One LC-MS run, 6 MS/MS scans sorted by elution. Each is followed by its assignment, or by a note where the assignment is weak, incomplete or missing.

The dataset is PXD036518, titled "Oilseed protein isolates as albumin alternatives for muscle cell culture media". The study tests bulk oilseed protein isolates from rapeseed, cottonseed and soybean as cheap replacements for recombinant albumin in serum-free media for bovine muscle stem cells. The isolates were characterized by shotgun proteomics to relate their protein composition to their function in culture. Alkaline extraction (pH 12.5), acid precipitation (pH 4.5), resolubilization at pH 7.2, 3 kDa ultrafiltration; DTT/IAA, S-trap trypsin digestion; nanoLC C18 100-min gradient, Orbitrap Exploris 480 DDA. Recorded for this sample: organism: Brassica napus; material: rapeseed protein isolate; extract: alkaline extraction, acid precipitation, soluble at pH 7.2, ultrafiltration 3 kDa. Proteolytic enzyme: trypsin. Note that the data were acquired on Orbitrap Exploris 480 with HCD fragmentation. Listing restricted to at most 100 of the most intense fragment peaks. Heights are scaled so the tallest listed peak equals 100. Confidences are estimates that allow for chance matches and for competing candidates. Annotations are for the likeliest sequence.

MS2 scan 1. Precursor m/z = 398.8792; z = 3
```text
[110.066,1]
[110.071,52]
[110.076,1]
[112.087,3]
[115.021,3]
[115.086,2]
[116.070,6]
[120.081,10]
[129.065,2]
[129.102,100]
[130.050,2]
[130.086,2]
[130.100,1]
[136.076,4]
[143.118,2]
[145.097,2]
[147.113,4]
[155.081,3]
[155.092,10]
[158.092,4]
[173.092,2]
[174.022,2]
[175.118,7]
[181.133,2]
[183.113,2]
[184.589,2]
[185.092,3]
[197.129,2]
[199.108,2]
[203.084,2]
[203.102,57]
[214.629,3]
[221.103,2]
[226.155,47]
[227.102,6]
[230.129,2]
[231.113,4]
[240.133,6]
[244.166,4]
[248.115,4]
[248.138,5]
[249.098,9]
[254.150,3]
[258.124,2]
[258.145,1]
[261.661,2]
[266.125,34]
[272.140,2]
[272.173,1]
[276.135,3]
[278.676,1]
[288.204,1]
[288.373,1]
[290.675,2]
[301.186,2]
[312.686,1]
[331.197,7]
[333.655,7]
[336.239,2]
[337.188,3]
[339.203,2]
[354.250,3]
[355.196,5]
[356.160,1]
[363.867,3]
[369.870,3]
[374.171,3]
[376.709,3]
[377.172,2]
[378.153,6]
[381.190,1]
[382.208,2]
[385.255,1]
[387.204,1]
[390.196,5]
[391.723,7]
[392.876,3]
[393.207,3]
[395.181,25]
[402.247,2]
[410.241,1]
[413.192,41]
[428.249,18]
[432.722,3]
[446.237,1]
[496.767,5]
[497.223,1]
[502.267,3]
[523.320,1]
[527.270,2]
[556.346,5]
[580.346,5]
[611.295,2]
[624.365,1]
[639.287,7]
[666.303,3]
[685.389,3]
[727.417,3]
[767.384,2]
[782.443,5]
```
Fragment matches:
- y(2), 203.102
- y(3), 331.197
- y(4), 428.249
- y(4)(2+), 214.629
- y(5), 556.346
- y(5)(2+), 278.676
- y(6), 685.389
- y(7), 782.443
- y(7)(2+), 391.723
- b(2), 266.125
- b(3), 413.192
- b(5), 639.287
- b(6), 767.384
- b(7)(2+), 432.722
- b(8)(2+), 496.767
- y(2)-H2O, 185.092
- y(4)-H2O, 410.241
- b(2)-H2O, 248.115
- b(2)-NH3, 249.098
- b(3)-H2O, 395.181
- a(5), 611.295
- parent-H2O(3+), 392.876
- parent-NH3(3+), 393.207
- int(PE-CO), 199.108
- int(KP), 226.155
- int(PE), 227.102
- int(EK-H2O), 240.133
- int(QF-CO), 248.138
- int(EK), 258.145
- int(QF), 276.135
- int(PEK-H2O), 337.188
- int(KPK), 354.250
- int(PEK), 355.196
- int(FPE-H2O), 356.160
- int(FPE), 374.171
- int(FPEK), 502.267
- int(PEKPK), 580.346
- Imm-H, 110.071
- Imm-F, 120.081
Best match: HQFPEKPKPS (0.99)
Modifications: none
Cleavages seen: 7 of 9
Precursor neutral mass: 1193.616 Da

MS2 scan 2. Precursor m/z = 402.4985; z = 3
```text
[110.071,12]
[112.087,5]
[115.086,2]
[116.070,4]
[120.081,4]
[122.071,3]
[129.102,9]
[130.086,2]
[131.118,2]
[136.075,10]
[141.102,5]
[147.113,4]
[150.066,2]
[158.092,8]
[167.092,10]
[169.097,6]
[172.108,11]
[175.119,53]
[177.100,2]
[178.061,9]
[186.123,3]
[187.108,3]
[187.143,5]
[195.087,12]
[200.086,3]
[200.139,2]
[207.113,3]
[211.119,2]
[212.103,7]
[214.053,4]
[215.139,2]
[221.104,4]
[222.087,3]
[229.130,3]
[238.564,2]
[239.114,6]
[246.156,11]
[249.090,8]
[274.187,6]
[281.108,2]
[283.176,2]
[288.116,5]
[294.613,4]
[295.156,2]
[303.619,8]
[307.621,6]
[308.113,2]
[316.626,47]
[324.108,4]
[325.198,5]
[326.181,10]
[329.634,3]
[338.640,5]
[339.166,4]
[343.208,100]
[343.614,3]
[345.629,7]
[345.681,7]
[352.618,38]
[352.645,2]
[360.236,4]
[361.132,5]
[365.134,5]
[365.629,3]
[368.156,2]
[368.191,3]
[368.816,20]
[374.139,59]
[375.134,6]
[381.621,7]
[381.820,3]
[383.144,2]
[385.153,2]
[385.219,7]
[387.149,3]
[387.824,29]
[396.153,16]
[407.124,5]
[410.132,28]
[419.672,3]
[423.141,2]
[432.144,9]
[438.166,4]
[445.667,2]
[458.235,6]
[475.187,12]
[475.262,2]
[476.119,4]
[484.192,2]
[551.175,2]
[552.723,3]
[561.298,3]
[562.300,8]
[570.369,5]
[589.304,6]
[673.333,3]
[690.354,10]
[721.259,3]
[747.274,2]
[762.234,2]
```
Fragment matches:
- y(1), 175.119
- y(2), 246.156
- y(3), 343.208
- y(3)(2+), 172.108
- y(4), 458.235
- y(7)(2+), 419.672
- y(8)(2+), 484.192
- y(9)(2+), 552.723
- y(9)(3+), 368.816
- b(2), 239.114
- b(3), 368.156
- b(7)(2+), 432.144
- y(1)-NH3, 158.092
- y(2)-NH3, 229.130
- y(3)-H2O, 325.198
- y(3)-NH3, 326.181
- y(8)-H2O(2+), 475.187
- b(2)-H2O, 221.104
- b(6)-H2O(2+), 365.629
- b(7)-H2O(2+), 423.141
- a(2), 211.119
- Imm-H, 110.071
- Imm-R-NH3, 112.087
Best match: THENIDDPAR with a calcium ion in place of two protons (+37.947 Da); the site is not settled (0.90)
Precursor neutral mass: 1204.474 Da

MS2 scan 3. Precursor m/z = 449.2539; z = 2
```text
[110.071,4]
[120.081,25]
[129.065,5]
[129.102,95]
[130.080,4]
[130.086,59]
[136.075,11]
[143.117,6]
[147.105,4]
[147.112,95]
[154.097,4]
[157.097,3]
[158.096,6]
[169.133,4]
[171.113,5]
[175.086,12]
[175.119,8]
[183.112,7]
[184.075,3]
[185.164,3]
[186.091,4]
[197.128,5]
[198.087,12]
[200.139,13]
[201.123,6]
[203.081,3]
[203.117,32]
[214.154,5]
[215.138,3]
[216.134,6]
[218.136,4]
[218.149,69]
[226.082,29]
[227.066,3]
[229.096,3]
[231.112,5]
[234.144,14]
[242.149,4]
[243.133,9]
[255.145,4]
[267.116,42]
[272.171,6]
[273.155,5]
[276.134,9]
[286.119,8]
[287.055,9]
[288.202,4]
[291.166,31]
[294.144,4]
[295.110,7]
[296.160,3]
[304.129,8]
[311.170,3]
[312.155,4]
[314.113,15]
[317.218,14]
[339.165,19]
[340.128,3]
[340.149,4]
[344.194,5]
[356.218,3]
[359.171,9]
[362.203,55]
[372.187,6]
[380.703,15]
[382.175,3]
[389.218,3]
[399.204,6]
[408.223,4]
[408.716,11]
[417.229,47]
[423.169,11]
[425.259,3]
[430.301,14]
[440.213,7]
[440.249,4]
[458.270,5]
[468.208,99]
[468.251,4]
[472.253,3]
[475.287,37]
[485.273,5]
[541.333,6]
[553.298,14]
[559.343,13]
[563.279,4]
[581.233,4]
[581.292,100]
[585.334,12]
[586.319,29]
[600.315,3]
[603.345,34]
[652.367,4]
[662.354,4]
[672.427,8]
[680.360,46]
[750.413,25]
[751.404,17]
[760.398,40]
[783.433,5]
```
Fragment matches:
- y(1), 147.112
- y(2), 218.149
- y(3), 317.218
- y(4), 430.301
- y(5), 559.343
- y(6), 672.427
- b(2), 226.082
- b(3), 339.165
- b(4), 468.208
- b(5), 581.292
- b(6), 680.360
- b(7), 751.404
- y(1)-H2O, 129.102
- y(1)-NH3, 130.086
- y(2)-H2O, 200.139
- y(2)-NH3, 201.123
- y(5)-H2O, 541.333
- b(5)-H2O, 563.279
- b(6)-H2O, 662.354
- a(2), 198.087
- a(3), 311.170
- a(4), 440.213
- a(5), 553.298
- a(6), 652.367
- parent-H2O(2+), 440.249
- int(VA-CO), 143.117
- int(VA), 171.113
- int(LE-CO), 215.138
- int(LE), 243.133
- int(D[Dehydrated]LE), 340.149
- int(LEI), 356.218
Best match: QD[Dehydrated]LEIVAK (0.85)
Modifications: dehydration on D2
Cleavages seen: 6 of 7
Precursor neutral mass: 896.493 Da

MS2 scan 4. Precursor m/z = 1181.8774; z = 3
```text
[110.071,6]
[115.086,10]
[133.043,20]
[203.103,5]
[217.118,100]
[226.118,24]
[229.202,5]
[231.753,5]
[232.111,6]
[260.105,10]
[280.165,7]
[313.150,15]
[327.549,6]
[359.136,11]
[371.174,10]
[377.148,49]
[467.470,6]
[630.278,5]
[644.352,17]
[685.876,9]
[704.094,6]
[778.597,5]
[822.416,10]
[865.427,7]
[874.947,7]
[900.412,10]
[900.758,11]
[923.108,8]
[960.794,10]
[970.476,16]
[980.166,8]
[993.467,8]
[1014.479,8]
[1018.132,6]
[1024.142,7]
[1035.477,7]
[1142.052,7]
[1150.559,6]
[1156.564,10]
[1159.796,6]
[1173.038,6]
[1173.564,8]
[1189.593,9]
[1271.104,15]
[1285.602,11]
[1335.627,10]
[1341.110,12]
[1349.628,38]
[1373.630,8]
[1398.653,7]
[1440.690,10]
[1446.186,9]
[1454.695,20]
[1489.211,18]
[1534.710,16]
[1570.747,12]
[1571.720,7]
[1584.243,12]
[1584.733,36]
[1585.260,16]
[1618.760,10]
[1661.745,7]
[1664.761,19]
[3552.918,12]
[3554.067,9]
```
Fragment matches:
- y(2), 217.118
- y(3), 377.148
- b(2), 226.118
- b(3), 313.150
- b(7), 822.416
- b(12)(2+), 685.876
- b(19)(2+), 1156.564
- b(22)(2+), 1349.628
- b(24)(2+), 1454.695
- b(25)(2+), 1534.710
- b(26)(2+), 1584.243
- y(3)-H2O, 359.136
- b(22)-NH3(2+), 1341.110
- b(24)-NH3(2+), 1446.186
- int(C[Carbamidomethyl]V-CO), 232.111
- int(C[Carbamidomethyl]V), 260.105
- int(PLC[Carbamidomethyl]), 371.174
- Imm-H, 110.071
- Imm-C(cam), 133.043
- b(26)(2+) isotope, 1584.733
Best match: PQSPQQRPPLLQQC[Carbamidomethyl]C[Carbamidomethyl]NELHQEEPLC[Carbamidomethyl]VC[Carbamidomethyl]PT (0.90)
Modifications: carbamidomethylation on C14, carbamidomethylation on C15, carbamidomethylation on C25 and carbamidomethylation on C27
Cleavages seen: 10 of 28
Precursor neutral mass: 3542.610 Da

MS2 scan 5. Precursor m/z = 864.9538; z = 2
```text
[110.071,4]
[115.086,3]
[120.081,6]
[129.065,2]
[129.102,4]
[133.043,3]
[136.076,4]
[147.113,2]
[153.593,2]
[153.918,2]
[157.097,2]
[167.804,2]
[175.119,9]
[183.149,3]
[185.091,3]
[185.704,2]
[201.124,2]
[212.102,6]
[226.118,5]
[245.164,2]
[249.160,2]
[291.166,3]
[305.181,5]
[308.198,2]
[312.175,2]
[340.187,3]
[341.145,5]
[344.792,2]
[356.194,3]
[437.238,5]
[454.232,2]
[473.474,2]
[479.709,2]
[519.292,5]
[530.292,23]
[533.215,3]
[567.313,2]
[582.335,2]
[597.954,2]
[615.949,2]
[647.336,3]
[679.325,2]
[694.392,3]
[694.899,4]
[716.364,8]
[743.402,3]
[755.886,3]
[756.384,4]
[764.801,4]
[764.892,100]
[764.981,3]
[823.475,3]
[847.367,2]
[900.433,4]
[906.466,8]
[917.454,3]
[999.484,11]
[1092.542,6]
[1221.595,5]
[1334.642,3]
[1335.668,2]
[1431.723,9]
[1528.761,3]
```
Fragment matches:
- y(1), 147.113
- y(3), 305.181
- y(5), 530.292
- y(7), 743.402
- y(8), 906.466
- y(9), 1092.542
- y(10), 1221.595
- y(12), 1431.723
- y(12)(2+), 716.364
- y(13)(2+), 764.892
- b(2), 201.124
- y(1)-H2O, 129.102
- y(13)-H2O(2+), 755.886
- y(13)-NH3(2+), 756.384
- int(SP-CO), 157.097
- int(SP), 185.091
- int(PQ), 226.118
- int(PPL), 308.198
- int(PLE), 340.187
- int(PPLE), 437.238
- Imm-Y, 136.076
Best match: ISPPLEWYNVPQGTK (0.99)
Modifications: none
Cleavages seen: 9 of 14
Precursor neutral mass: 1727.893 Da

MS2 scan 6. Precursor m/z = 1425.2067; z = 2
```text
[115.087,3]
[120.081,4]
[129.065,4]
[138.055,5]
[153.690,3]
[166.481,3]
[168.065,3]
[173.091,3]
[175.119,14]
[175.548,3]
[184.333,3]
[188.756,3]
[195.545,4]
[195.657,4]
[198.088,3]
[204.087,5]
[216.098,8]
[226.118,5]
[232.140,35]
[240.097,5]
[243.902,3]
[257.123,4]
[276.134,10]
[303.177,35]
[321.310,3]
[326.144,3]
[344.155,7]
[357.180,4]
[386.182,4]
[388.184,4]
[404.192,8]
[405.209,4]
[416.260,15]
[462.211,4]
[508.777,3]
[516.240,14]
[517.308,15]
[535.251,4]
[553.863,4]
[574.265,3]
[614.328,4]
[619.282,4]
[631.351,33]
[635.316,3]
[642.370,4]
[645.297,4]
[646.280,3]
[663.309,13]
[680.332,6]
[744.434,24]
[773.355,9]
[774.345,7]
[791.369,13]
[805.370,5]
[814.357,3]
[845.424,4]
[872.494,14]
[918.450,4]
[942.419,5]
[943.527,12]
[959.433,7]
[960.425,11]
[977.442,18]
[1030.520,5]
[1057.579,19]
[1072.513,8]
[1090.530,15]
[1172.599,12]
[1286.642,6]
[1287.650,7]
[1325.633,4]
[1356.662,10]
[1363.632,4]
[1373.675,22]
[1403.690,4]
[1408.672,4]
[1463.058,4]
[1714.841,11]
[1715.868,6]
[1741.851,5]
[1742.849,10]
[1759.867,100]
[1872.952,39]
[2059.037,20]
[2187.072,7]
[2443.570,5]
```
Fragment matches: no assignments
Best match: none found
Precursor neutral mass: 2848.399 Da